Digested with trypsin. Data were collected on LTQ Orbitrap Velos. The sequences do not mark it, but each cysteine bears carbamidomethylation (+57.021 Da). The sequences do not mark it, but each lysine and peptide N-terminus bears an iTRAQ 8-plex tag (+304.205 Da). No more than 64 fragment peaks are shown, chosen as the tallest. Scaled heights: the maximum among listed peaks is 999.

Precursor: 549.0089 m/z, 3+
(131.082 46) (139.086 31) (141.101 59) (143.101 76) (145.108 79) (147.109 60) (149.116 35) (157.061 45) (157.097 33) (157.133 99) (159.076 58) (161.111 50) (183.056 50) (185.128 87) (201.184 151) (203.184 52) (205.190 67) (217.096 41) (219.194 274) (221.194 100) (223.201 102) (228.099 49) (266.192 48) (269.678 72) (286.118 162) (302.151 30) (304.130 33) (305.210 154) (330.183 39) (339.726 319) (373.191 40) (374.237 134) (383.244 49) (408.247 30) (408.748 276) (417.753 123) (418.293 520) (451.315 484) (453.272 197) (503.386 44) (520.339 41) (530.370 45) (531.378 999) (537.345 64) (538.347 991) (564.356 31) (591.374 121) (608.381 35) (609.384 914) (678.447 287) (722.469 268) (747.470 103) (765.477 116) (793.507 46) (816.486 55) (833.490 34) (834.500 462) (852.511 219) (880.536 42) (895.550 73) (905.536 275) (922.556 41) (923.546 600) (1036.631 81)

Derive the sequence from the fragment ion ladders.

Neutral precursor mass: 1644.005 Da, from m/z 549.0089 at charge 3+.

Start at 19.018 (water plus a proton) and follow the y series from the C-terminus:
y1 451.315: +432.297 = K(+304.21)
y2 538.347: +87.032 = S
y3 609.384: +71.037 = A
y4 722.469: +113.085 = L/I
y5 793.507: +71.038 = A
y6 880.536: +87.029 = S
End of the y ladder to MH+: 764.48 = an open gap

b-ion ladder, read starting at the N-terminus, from a single proton (1.007):
b1 418.293: +417.286 = L/I with the terminal +304.21
b2 531.378: +113.085 = L/I
b3 678.447: +147.069 = F
b4 765.477: +87.030 = S
b5 852.511: +87.034 = S
b6 923.546: +71.035 = A
b7 1036.631: +113.085 = L/I
MH+ minus water minus the last b ion: 590.37 = an open gap

The match is LIFSSALASK (calculated mass 1644.007 Da). Caveat: nothing in these steps tells L from I.

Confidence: very strong, 99%
Fragment ions:
| m/z | ion |
|---|---|
| 531.38 | b2 |
| 538.35 | y2 |
| 609.38 | y3 |
| 923.55 | b6 |
| 418.29 | b1 |
| 451.32 | y1 |
| 834.50 | b5-H2O |
| 678.45 | b3 |
| 905.54 | b6-H2O |
| 722.47 | y4 |
| 852.51 | b5 |
| 305.21 | whole tag |
| 591.37 | y3-H2O |
| 765.48 | b4 |
| 747.47 | b4-H2O |
| 157.13 | int AL-CO |
| 185.13 | int AL |
| 1036.63 | b7 |
| 895.55 | a6 |
| 269.68 | y2^2+ |
| 159.08 | int SA |
| 793.51 | y5 |
| 131.08 | int SA-CO |
| 503.39 | a2 |
| 880.54 | y6 |
| 520.34 | y2-H2O |